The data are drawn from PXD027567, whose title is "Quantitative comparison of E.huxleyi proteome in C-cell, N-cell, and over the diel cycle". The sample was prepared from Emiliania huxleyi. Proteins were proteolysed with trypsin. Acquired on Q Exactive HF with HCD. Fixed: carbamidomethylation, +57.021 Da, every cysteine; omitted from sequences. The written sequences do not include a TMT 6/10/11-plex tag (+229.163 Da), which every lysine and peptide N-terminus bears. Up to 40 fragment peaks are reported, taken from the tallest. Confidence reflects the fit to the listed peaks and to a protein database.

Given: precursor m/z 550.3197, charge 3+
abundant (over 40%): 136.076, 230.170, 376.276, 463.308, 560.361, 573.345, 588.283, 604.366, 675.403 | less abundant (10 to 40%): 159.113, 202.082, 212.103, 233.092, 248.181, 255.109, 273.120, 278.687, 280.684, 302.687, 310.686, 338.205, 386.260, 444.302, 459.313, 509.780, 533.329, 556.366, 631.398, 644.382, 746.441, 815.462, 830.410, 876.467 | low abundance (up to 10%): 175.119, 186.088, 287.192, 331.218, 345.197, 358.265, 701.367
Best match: GVFAAASNAAPSK
Reliability: confident
Mods: only the fixed ones; Precursor error: +1.4 ppm; Intensity explained: 63%; Cleavages seen: 10 of 12; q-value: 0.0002; Neutral mass: 1647.937 Da; Residues whose order the peaks leave open: S7-A9
Peaks accounted for:
* 186.088 = NA internal
* 202.082 = SN internal
* 230.170 = tag ion
* 255.109 = ASN-H2O internal
* 273.120 = ASN internal
* 280.684 = y3^2
* 287.192 = b1
* 358.265 = a2
* 376.276 = y1
* 386.260 = b2
* 463.308 = y2
* 533.329 = b3
* 560.361 = y3
* 604.366 = b4
* 631.398 = y4
* 675.403 = b5
* 746.441 = b6
* 815.462 = b7-H2O